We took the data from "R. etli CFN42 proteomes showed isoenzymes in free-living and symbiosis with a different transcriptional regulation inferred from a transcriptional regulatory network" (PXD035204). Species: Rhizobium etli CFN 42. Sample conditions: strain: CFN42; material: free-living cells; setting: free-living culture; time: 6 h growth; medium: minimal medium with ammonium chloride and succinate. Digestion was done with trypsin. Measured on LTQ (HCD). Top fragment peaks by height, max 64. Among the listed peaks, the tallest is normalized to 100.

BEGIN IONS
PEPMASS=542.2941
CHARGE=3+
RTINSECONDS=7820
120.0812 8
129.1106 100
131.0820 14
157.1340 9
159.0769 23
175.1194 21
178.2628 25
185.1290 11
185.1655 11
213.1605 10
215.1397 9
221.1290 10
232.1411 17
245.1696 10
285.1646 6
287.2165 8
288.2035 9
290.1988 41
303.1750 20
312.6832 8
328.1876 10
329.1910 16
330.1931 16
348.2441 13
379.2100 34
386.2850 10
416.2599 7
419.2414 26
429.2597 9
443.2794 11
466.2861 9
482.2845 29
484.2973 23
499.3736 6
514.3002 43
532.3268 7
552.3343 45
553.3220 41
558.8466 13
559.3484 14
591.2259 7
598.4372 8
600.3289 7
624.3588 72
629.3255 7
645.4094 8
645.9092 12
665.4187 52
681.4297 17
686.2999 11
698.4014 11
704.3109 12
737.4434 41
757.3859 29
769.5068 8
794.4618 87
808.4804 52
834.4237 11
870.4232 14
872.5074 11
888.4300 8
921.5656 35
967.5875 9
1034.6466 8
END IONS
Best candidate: TGSDTEILAIAAGHLR (very high, 99%)
Elemental formula: C69H117N21O24
Precursor mass error: +1.5 ppm
Bond coverage: 10 of 15
Protein match: Methyltransferase protein (RHE_PE00106, Q2K099)
Position in protein: 175-190
Organism: Rhizobium etli
What each peak is: 175.12 is y1, 288.20 is y2, 482.28 is y4, 553.32 is y5, 624.36 is y6, 312.68 is y6(2+), 737.44 is y7, 808.48 is y8, 921.57 is y9, 1034.65 is y10, 159.08 is b2, 591.23 is b6, 704.31 is b7, 888.43 is b9, 686.30 is b7-18, 870.42 is b9-18, 131.08 is a2, 379.21 is internal-AGHL